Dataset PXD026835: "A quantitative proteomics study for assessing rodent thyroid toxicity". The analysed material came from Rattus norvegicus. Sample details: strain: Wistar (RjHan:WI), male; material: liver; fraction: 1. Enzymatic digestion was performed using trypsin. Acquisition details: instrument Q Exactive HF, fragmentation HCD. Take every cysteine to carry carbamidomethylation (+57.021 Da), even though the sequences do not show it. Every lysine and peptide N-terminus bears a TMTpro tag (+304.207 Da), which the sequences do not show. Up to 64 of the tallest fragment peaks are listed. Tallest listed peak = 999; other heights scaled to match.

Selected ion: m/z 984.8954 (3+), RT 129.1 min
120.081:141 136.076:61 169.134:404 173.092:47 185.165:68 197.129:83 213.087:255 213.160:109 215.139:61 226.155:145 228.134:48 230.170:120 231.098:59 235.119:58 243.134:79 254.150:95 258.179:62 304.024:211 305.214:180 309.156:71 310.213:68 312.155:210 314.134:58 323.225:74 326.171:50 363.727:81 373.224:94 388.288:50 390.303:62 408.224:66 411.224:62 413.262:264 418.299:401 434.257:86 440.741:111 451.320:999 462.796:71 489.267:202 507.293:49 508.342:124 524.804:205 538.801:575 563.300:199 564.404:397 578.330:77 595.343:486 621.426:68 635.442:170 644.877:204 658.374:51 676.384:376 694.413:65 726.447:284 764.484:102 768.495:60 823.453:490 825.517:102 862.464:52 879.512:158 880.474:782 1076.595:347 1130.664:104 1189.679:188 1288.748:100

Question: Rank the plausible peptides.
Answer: EEIFGPVLVVLETETLDEAIK (99%)

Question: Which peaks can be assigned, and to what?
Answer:
451.320  y1
880.474  b5
823.453  b4
169.134  int PV-CO
564.404  y2
676.384  b3
1076.595  b7
213.087  int ET-H2O
563.300  b2
1189.679  b8
305.214  intact tag
635.442  y3
879.512  y5
120.081  imm. F
213.160  int VL
764.484  y4
1288.748  b9
254.150  int GPV
434.257  b1
197.129  int PV
243.134  int EI
310.213  int PVL
185.165  int VL-CO
215.139  int TL
231.098  int ET
862.464  b5-H2O
658.374  b3-H2O

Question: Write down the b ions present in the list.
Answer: b1, b2, b3, b4, b5, b7, b8 and b9.

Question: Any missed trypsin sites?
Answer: None were missed.

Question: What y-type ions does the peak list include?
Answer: y1, y2, y3, y4 and y5.

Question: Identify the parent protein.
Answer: Methylmalonate-semialdehyde/malonate-semialdehyde dehydrogenase [acylating], mitochondrial (Aldh6a1, Q02253), residues 416 to 436.